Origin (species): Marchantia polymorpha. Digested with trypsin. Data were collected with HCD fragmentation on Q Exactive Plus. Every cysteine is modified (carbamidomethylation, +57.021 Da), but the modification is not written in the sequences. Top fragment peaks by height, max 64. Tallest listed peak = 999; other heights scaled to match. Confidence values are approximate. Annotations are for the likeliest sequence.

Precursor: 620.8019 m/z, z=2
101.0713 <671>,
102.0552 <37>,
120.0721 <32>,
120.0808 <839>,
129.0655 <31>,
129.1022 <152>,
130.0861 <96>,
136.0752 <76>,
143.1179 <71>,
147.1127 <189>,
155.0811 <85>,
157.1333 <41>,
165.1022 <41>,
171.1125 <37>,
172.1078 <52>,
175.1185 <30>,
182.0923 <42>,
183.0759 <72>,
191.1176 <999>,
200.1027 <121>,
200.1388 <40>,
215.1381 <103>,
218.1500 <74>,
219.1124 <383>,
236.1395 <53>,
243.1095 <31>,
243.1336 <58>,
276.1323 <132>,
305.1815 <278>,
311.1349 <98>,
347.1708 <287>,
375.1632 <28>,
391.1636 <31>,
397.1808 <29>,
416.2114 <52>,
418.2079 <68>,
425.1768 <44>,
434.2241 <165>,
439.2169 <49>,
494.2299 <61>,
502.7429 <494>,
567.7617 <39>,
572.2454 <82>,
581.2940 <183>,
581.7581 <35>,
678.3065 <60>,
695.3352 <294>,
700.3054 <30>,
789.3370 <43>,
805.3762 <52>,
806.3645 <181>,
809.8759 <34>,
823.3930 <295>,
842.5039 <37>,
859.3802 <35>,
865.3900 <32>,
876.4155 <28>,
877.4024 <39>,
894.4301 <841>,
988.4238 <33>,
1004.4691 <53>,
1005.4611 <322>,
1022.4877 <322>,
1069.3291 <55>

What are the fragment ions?
147.1127: y1 +K, 218.1500: y2 +A, 305.1815: y3 +S, 434.2241: y4 +E, 581.2940: y5 +F, 695.3352: y6 +N, 823.3930: y7 +Q, 894.4301: y8 +A, 1022.4877: y9 +Q, 219.1124: b2 +AF, 347.1708: b3 +Q, 418.2079: b4 +A, 129.1022: y1-H2O, 130.0861: y1-NH3, 200.1388: y2-H2O, 416.2114: y4-H2O, 678.3065: y6-NH3, 805.3762: y7-H2O, 806.3645: y7-NH3, 876.4155: y8-H2O, 877.4024: y8-NH3, 1004.4691: y9-H2O, 502.7429: y9-H2O++, 191.1176: a2, 172.1078: internal QA-CO, 200.1027: internal QA, 243.1095: internal QN, 276.1323: internal FQ, 391.1636: internal NFE, 101.0713: Q immonium, 102.0552: E immonium, 120.0808: F immonium

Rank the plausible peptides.
AFQAQNFESAK - 0.99

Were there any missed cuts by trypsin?
Missed sites: 0.

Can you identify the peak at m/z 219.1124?
The signal at m/z 219.1124 is annotated b2: the first 2 residues (AF), charge 1+.

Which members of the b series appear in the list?
b2, b3 and b4.

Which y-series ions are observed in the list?
y1, y2, y3, y4, y5, y6, y7, y8 and y9.